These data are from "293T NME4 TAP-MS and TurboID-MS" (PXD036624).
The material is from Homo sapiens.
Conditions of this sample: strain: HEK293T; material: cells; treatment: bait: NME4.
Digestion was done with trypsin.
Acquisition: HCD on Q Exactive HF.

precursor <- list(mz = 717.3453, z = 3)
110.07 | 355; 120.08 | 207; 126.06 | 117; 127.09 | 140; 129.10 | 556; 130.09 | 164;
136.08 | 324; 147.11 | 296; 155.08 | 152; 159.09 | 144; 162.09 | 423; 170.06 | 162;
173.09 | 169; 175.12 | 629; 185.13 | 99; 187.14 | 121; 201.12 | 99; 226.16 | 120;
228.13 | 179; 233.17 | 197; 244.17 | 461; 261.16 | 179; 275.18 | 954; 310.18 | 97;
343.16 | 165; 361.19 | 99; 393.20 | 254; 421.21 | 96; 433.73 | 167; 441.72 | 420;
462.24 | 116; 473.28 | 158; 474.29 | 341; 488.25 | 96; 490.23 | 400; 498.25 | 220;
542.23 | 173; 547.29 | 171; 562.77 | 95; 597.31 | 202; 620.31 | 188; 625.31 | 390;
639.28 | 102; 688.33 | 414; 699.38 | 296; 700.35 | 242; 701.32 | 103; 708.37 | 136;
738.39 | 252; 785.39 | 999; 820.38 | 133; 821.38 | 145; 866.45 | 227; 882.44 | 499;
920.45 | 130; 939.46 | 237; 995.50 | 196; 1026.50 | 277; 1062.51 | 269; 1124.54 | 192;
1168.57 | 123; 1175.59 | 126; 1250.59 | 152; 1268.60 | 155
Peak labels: y(1)+ (147.11); y(2)+ (244.17); y(4)+ (462.24); y(6)+ (688.33); y(7)+ (785.39); y(7)++ (393.20); y(8)+ (882.44); y(8)++ (441.72); y(9)+ (939.46); y(10)+ (1026.50); b(4)+ (488.25); b(5)+ (625.31); b(6)+ (738.39); b(7)+ (866.45); b(7)++ (433.73); b(8)+ (995.50); b(8)++ (498.25); b(9)+ (1124.54); b(9)++ (562.77); b(11)+ (1268.60); y(1)-H2O+ (129.10); y(1)-NH3+ (130.09); y(2)-H2O+ (226.16); b(6)-NH3++ (361.19); b(11)-H2O+ (1250.59); a(2)+ (275.18); a(5)+ (597.31); internal-GP-CO (127.09); internal-GP (155.08); internal-PPPE (421.21); internal-PPESM (542.23); internal-PPPESM (639.28); imm. H (110.07); imm. Y (136.08)
Possible peptides: {"[Delta:H(2)C(2)]-LYQGHLQEESGPPPESMPK": "more likely than not"}
Neutral mass: 2149.014 Da